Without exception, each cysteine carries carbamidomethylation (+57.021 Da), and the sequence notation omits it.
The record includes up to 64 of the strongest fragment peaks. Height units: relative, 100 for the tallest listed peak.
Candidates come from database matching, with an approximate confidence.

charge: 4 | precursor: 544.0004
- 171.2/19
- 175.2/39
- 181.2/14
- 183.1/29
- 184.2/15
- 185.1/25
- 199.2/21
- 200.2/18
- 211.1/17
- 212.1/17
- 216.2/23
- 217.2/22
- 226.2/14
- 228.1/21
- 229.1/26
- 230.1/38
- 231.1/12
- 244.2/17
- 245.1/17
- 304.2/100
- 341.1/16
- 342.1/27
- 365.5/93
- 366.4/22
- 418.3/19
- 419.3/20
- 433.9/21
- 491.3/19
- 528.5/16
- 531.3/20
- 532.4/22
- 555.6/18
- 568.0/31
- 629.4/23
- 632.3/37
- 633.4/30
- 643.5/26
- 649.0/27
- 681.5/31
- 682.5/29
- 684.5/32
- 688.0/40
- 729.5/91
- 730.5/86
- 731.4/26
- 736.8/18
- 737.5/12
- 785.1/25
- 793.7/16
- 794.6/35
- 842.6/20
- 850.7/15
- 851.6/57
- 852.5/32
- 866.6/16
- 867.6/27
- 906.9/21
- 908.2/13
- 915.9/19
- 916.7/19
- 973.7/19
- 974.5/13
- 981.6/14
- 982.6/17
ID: INNEDN[Deamidated]SQFKDHPTLN[Deamidated]ER, probability 35%; alternatively INN[Deamidated]EDNSQFKDHPTLN[Deamidated]ER, probability 30%; alternatively INNEDNSQ[Deamidated]FKDHPTLN[Deamidated]ER, probability 10%; alternatively INNEDN[Deamidated]SQ[Deamidated]FKDHPTLNER, probability 5%
Localization is not certain.
Labelled peaks (first sequence):
175.2: y1+
228.1: b2+
304.2: y2+
419.3: y3+
532.4: y4+
629.4: y10++
633.4: y5+
730.5: y6+
731.4: y6+ isotope
794.6: y13++
867.6: y7+
973.7: y16++
982.6: y8+

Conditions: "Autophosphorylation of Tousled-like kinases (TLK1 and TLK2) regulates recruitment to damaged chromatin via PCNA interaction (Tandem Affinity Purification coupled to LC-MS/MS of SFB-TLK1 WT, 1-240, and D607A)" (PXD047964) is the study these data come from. Biological source: Homo sapiens. Experimental condition: strain: HEK293T; material: cells; treatment: tandem affinity purification with SFB-TLK1 bait; extract: streptavidin and S-protein affinity purified complexes. Protease used: trypsin. The instrument used was Orbitrap Fusion Lumos. Fragments were measured at unit resolution, so match them within 0.5 m/z.